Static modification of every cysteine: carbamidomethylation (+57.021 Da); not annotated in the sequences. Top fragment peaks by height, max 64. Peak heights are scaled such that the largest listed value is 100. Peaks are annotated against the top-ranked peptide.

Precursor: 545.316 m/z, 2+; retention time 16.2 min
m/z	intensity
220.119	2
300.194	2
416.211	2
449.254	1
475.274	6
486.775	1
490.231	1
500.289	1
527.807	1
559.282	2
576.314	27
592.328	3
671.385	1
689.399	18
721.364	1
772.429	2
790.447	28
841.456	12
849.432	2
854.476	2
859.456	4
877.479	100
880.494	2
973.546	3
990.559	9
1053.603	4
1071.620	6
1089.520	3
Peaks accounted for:
877.479: y8
790.447: y7
576.314: y5
689.399: y6
990.559: y9
973.546: y9-NH3
772.429: y7-H2O
559.282: y5-NH3
300.194: b3
671.385: y6-H2O
Plausible peptides:
1. VLSTITSNVR, confident, 99%
Chemical formula: C46H84N14O16 | Calculated mass: 1088.6190 Da | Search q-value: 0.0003 | Neutral mass: 1088.617 Da

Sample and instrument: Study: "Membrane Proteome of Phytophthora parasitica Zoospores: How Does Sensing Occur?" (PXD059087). Sample source (organism): Phytophthora nicotianae. Protease: trypsin. The peptides were measured on timsTOF Pro.